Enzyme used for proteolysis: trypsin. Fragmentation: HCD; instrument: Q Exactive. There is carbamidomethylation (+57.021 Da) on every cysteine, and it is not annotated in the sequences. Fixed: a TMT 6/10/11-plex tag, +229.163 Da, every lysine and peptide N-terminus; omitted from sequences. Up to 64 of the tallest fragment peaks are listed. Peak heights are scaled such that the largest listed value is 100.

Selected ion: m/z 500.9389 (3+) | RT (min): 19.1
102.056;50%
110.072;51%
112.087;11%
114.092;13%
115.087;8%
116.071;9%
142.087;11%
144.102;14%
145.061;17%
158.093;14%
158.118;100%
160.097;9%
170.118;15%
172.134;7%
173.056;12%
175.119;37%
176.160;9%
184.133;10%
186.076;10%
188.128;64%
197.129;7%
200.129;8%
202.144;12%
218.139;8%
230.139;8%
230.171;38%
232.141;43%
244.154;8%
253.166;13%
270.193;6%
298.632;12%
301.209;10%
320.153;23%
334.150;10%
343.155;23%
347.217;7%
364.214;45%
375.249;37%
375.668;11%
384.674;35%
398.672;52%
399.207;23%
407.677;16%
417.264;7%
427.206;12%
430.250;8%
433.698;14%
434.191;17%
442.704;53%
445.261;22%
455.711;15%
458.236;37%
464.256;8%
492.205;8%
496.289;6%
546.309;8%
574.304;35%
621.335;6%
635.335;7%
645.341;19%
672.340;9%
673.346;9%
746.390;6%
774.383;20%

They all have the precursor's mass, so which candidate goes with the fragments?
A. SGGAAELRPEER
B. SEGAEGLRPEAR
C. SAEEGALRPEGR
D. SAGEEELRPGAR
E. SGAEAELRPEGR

The answer is E. Ion types: b and y; matched: 1 for A, 3 for B, 6 for C, 4 for D and 10 for E.

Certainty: 0.99
Annotated peaks: 102.06 -> imm(E), 112.09 -> imm(R-NH3), 158.09 -> y1-NH3, 175.12 -> y1, 230.17 -> cleaved tag, 232.14 -> y2, 364.21 -> y6²⁺, 417.26 -> a3, 445.26 -> b3, 458.24 -> y4, 464.26 -> y8²⁺, 496.29 -> internal ELRP, 546.31 -> a4, 574.30 -> b4, 635.34 -> b10²⁺, 645.34 -> b5, 746.39 -> a6, 774.38 -> b6